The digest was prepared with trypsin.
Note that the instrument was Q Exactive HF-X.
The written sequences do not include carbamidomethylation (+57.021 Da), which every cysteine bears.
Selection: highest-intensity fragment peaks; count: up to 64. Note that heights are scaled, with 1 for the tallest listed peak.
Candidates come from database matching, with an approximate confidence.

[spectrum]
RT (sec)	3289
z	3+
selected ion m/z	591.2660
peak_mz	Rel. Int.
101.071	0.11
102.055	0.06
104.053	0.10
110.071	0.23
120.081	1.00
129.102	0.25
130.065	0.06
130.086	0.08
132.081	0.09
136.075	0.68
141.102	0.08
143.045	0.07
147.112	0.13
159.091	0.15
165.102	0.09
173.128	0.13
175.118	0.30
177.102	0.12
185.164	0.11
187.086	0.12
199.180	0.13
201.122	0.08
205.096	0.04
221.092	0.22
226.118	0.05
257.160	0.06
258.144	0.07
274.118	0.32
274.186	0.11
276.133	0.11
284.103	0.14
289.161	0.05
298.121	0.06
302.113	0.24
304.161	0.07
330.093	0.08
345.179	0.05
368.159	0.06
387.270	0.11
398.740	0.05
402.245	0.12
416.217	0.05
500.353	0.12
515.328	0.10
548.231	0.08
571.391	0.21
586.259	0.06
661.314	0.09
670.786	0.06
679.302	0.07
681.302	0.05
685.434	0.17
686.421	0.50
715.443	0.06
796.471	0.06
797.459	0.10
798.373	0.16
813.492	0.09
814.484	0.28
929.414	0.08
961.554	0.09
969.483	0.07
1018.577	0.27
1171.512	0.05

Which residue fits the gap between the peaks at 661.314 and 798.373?
Delta = 137.059; match: histidine (H) (residue mass 137.059).

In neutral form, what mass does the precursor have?
1770.776 Da, the result of (m/z minus 1.00728) times 3.

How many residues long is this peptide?
13 residues long.

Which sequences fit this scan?
DWIWNQMHIDEER
Est. probability: 0.99

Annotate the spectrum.
175.118 y1, 304.161 y2, 548.231 y4, 661.314 y5, 798.373 y6, 929.414 y7, 1171.512 y9, 586.259 y9^2+, 679.302 y10^2+, 302.113 b2, 670.786 y10-NH3^2+, 284.103 b2-H2O, 274.118 a2, 101.071 imm(Q), 102.055 imm(E), 104.053 imm(M), 110.071 imm(H), 159.091 imm(W)